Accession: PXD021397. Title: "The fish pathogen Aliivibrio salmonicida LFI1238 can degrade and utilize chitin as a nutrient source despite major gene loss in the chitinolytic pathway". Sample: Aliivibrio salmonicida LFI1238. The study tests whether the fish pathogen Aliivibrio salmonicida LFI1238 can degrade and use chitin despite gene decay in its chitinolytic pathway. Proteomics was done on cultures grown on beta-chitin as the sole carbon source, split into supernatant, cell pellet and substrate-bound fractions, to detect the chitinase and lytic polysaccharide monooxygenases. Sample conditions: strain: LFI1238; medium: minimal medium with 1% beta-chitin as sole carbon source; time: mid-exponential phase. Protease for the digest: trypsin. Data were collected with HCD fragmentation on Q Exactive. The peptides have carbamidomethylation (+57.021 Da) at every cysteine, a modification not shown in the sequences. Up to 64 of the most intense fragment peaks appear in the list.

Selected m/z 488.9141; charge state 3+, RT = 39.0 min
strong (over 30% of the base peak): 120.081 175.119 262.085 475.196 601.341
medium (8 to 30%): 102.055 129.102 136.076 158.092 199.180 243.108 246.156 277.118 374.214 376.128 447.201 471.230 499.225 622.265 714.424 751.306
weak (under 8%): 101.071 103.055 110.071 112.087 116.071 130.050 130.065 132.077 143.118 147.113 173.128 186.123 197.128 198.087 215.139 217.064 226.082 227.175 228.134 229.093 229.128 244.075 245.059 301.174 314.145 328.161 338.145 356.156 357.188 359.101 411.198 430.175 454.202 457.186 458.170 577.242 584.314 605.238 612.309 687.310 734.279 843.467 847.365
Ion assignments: y1 (175.119); y2 (246.156); y3 (374.214); y5 (601.341); y5^2 (301.174); y6 (714.424); y7 (843.467); b2 (262.085); b3 (376.128); b4 (475.196); b5 (622.265); b6 (751.306); y1-NH3 (158.092); y2-NH3 (229.128); y3-NH3 (357.188); y4-NH3 (471.230); y5-NH3 (584.314); b2-CH4SO (198.087); b2-H2O (244.075); b2-NH3 (245.059); b3-NH3 (359.101); b4-CH4SO (411.198); b4-H2O (457.186); b4-NH3 (458.170); b5-NH3 (605.238); b6-CH4SO (687.310); b6-NH3 (734.279); b7-NH3 (847.365); a4 (447.201); int. II-CO (199.180); int. II (227.175); int. IN (228.134); int. NN (229.093); int. NQ (243.108); int. FE (277.118); int. NQA (314.145); int. NNV (328.161); imm Q (101.071); imm E (102.055); imm R-NH3 (112.087); imm F (120.081)
Possible sequences: {"M(ox)NNVFEIINQAR": 0.99}
Elemental formula: C62H101N19O20S
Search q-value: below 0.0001
Source protein: Pole-localizer protein TmaR (tmaR, B6ERM4)
Position in protein: 1-12
Protein's organism: Aliivibrio salmonicida
Observed mass: 1463.720 Da